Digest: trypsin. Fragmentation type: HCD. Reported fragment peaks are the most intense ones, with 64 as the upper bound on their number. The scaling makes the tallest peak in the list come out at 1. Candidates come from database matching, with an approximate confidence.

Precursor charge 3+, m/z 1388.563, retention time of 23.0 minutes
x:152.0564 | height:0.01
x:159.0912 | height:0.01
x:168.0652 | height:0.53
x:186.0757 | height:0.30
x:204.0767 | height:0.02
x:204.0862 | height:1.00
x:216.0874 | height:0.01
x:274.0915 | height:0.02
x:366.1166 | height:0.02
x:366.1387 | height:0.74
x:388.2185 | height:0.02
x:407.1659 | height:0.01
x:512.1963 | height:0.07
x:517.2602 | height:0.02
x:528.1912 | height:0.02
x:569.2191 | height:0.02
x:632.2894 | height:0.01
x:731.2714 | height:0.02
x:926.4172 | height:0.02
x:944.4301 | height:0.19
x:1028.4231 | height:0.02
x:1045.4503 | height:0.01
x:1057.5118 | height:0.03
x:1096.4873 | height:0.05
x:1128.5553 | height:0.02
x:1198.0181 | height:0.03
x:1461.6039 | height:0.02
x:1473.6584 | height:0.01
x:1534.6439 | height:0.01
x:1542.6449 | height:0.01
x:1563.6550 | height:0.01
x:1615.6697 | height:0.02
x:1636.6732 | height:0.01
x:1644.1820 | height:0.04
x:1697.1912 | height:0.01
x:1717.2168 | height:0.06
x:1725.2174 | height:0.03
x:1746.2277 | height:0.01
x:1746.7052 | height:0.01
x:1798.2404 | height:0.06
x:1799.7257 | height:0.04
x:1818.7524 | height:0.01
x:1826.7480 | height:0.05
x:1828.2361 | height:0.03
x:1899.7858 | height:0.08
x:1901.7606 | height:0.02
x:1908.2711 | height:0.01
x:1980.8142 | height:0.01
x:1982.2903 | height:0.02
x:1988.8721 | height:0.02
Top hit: WN(+2174.80)NTGC(+57.02)QALPSQDEGPSK (probable, 90%)
Calculated monoisotopic mass: 4162.6677 Da | Bonds covered: 7 of 17 | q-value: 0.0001 | Measured neutral mass: 4162.667 Da | Residues the ladder does not order: W1-T4, G5-Q7, P10-Q12, G15-K18
Annotated peaks: 388.2185 y4; 517.2602 y5; 632.2894 y6; 944.4301 y9; 1057.5118 y10; 1128.5553 y11; 1473.6584 y14; 1045.4503 b9; 926.4172 y9-H2O; 1028.4231 b9-NH3; 168.0652 oxonium HexNAc-2H2O; 186.0757 oxonium HexNAc-H2O; 204.0862 oxonium HexNAc; 366.1387 oxonium HexHexNAc; 512.1963 oxonium HexHexNAcFuc; 528.1912 oxonium Hex2HexNAc; 1096.4873 Y1²⁺; 1198.0181 Y2²⁺; 1988.8721 Y0; 159.0912 imm(W)